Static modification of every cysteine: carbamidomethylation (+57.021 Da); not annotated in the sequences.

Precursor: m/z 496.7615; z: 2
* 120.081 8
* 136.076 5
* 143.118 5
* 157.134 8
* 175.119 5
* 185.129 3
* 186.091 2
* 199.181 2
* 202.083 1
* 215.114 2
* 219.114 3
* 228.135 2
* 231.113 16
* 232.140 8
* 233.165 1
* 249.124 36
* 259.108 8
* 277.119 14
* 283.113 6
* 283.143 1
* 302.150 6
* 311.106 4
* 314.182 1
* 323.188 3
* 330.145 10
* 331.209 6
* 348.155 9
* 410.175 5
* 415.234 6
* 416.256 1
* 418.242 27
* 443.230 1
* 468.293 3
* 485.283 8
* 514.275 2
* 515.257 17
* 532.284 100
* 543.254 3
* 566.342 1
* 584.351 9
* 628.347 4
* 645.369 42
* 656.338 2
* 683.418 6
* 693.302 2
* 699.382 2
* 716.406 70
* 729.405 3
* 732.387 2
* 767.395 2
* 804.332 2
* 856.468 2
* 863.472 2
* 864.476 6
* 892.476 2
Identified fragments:
120.081 → Imm-F
157.134 → int. AI-CO
175.119 → y1
185.129 → int. AI
202.083 → int. NS
215.114 → y2-NH3
219.114 → int. FA
228.135 → int. IN
232.140 → y2
249.124 → a2
259.108 → b2-H2O
277.119 → b2
314.182 → y3-NH3
323.188 → y6(2+)
330.145 → b3-H2O
331.209 → y3
348.155 → b3
418.242 → y4
443.230 → b4-H2O
514.275 → y5-H2O
515.257 → y5-NH3
532.284 → y5
628.347 → y6-NH3
645.369 → y6
699.382 → y7-NH3
716.406 → y7
863.472 → y8
Leading candidate: EFAINSVGR
Match probability: 0.99
Other contenders: none found
Modifications: none
Molecular formula: C43H69N13O14
Theoretical neutral mass: 991.5087 Da
Matched intensity: 78%
Bond coverage: 8 of 8
Observed mass: 991.508 Da

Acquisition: The study's record names Spodoptera frugiperda and Trichoplusia ni. Recorded for this sample: strain: High Five; material: cells; extract: tryptic peptides, high pH reversed-phase prefractionated; method: MaxQuant Andromeda peak list, HCD FTMS. Protease used: trypsin. Note that fragments of known charge are reported as if singly charged.